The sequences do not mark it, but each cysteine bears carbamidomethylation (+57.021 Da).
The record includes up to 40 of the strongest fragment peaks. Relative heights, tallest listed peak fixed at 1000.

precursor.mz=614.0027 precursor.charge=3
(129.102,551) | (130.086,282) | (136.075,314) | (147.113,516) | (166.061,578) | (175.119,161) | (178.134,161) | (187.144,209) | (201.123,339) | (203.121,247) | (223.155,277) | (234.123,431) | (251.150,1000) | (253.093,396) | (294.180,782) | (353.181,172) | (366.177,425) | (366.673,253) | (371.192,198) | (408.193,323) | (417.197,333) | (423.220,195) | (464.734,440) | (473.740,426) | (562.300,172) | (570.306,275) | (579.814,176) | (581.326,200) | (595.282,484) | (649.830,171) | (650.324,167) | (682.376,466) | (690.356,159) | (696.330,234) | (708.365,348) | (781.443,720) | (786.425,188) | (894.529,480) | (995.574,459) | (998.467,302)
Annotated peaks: 147.113 -> y1 +K | 294.180 -> y2 +F | 581.326 -> y5 +STV | 682.376 -> y6 +T | 781.443 -> y7 +V | 894.529 -> y8 +I | 995.574 -> y9 +T | 251.150 -> b2 +IH | 366.177 -> b3 +D | 708.365 -> b6 +LTQ | 423.220 -> b7++ +H | 473.740 -> b8++ +T | 579.814 -> b10++ +IV | 129.102 -> y1-H2O | 130.086 -> y1-NH3 | 786.425 -> y14-H2O++ | 562.300 -> b5-H2O | 690.356 -> b6-H2O | 464.734 -> b8-H2O++ | 223.155 -> a2 | 201.123 -> internal-VT | 253.093 -> internal-HD
Assignment: IHDLTQHTIVTSTVFK (near certain, 99%)
Modifications: none; Elemental formula: C83H134N22O25; Monoisotopic mass: 1838.9890 Da; Mass error: -1.5 ppm; Matched intensity: 64%; Bonds covered: 10 of 15; Protein match: CAPN5 (MEDL_49413, A0A8S3U057); Precursor neutral mass: 1838.986 Da; Residues whose order the peaks leave open: I1-H2, L4-Q6, S12-V14

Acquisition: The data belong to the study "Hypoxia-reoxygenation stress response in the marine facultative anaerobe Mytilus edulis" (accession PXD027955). The sample material stems from Mytilus edulis. Experimental condition: material: digestive gland mitochondria; extract: phosphoprotein enrichment; treatment: hypoxia-reoxygenation (10 min anoxia, 15 min reoxygenation). Digestion enzyme: trypsin. The mass spectrometer used for acquisition was Q Exactive.